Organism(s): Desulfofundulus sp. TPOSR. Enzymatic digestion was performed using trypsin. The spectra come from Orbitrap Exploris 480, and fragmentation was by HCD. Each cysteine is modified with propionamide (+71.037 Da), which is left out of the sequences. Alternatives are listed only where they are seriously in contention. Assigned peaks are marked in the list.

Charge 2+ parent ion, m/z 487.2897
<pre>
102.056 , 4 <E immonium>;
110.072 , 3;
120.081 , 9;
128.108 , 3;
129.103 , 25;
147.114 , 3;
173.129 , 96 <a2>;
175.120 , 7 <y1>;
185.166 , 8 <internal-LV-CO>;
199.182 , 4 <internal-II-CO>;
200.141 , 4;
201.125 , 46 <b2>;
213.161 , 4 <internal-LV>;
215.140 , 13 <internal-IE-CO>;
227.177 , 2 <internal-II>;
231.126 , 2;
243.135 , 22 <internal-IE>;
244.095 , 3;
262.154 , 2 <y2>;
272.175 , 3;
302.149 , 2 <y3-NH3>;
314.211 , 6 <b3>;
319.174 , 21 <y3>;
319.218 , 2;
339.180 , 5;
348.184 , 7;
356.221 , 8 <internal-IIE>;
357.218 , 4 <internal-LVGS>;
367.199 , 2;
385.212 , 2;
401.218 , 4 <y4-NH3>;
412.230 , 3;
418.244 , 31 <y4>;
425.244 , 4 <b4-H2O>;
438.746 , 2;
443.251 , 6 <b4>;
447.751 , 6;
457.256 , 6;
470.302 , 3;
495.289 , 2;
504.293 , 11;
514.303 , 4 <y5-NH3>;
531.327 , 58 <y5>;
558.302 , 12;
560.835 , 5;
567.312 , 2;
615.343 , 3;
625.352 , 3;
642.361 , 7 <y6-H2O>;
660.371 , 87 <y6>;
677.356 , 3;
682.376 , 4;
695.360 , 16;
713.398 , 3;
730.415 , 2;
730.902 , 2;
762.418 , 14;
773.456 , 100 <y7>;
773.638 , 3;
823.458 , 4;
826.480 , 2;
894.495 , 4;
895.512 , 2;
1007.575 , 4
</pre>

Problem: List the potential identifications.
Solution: SIIELVGSR
Confidence in the match: 99%

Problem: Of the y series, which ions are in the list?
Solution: y1, y2, y3, y4, y5, y6 and y7.

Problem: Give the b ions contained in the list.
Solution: b2, b3 and b4.